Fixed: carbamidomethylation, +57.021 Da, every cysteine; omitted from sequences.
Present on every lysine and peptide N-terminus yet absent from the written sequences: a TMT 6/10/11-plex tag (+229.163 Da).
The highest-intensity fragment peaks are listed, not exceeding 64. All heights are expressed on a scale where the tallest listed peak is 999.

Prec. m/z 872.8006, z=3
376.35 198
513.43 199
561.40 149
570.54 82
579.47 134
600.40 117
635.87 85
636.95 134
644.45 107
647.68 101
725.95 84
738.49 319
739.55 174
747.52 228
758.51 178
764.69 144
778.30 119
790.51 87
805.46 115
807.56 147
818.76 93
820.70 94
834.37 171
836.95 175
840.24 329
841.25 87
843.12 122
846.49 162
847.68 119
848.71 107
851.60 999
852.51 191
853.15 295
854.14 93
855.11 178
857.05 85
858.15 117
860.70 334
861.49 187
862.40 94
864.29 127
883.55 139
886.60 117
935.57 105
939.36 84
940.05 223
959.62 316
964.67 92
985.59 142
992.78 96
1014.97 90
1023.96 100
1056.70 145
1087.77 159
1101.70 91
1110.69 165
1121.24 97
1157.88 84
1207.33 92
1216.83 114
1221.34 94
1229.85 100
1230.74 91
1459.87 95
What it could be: {"ELQFIVQEQDTAVQNMHK": 0.99}
Mods: only the fixed ones; Formula: C109[13C]8H188N28[15N]2O35S; Monoisotopic mass: 2615.3783 Da; Matched intensity: 31%; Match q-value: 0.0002; Protein: Coiled-coil domain-containing protein 171 (CCDC171, Q6TFL3); Position in protein: 219-236; Species: Homo sapiens; Measured neutral mass: 2615.380 Da
Fragment matches: 860.70 b5 | 959.62 b6 | 747.52 b4 | 513.43 y2 | 376.35 y1 | 758.51 y4 | 1087.77 b7 | 807.56 b12-H2O++ | 1056.70 y7 | 985.59 y6 | 579.47 y8++ | 636.95 y9++ | 886.60 y5 | 600.40 b3 | 1216.83 b8 | 644.45 y3 | 935.57 y14++ | 1459.87 b10 | 857.05 b13-H2O++

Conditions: organism=Homo sapiens. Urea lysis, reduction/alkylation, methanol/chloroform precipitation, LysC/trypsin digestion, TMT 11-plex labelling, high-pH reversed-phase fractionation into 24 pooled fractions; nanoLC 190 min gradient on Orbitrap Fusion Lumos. Sample details: run type: fraction series; strain: Jurkat; material: cells; health: T-cell acute lymphoblastic leukemia cell line; time: 4 hours; tmt channels: vehicle (DMSO) x3, ALV1 1 µM, ALV2 1 µM; fraction: 18. Proteolysis: trypsin. Instrument: Orbitrap Fusion Lumos; fragmentation: CID. Low-resolution MS/MS; allow 0.5 m/z on fragment masses.